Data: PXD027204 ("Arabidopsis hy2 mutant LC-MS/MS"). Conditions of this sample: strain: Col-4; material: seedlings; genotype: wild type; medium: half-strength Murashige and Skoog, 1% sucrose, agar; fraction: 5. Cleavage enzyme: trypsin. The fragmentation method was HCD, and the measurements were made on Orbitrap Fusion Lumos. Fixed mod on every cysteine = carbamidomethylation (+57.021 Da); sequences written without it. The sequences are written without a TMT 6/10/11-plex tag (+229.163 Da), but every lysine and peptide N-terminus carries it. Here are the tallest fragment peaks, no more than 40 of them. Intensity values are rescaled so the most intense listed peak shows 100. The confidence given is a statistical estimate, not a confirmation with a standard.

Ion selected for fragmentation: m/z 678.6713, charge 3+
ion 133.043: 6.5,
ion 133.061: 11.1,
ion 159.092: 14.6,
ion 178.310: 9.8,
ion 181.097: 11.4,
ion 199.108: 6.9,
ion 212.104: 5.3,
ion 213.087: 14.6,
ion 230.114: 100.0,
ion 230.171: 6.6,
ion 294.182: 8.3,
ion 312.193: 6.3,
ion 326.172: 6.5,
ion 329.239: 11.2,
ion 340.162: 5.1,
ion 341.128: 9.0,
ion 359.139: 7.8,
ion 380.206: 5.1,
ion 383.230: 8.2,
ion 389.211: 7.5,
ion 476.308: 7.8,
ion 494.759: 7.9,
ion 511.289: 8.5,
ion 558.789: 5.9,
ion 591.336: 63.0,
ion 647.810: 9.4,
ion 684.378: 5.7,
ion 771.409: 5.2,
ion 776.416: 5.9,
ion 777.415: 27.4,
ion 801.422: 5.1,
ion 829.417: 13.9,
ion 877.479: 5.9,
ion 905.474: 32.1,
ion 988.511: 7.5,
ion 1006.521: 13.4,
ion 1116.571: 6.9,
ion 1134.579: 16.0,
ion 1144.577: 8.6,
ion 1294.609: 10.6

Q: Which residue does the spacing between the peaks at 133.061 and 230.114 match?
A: Delta = 97.053; match: proline (P) (residue mass 97.053).

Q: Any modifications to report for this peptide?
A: No modifications to list.

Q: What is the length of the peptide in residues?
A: Residues: 15.

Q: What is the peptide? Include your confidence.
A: {"VFDWQTQCPTLAQPN": "99%"}

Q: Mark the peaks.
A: 133.043 (immonium C(cam)); 133.061 (y_1+); 159.092 (immonium W); 181.097 (int PT-H2O); 199.108 (int PT); 212.104 (y_2-H2O+); 213.087 (y_2-NH3+); 230.114 (y_2+); 230.171 (cleaved tag); 294.182 (int PTL-H2O); 312.193 (int PTL); 329.239 (b_1+); 340.162 (y_3-H2O+); 341.128 (int CPT-H2O); 359.139 (int CPT); 383.230 (int PTLA); 476.308 (b_2+); 511.289 (int PTLAQ); 591.336 (b_3+); 777.415 (b_4+); 877.479 (a_5+); 905.474 (b_5+); 988.511 (b_6-H2O+); 1006.521 (b_6+); 1116.571 (b_7-H2O+); 1134.579 (b_7+); 1294.609 (b_8+)

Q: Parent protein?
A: N-acyl-aliphatic-L-amino acid amidohydrolase (F20D10.340, Q9SZM2), residues 496 to 510; number of other genes with the same peptide: 3.

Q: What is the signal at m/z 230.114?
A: Peak m/z 230.114 -> y_2+: the last 2 residues (PN), charge 1+.

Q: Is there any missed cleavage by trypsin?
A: None.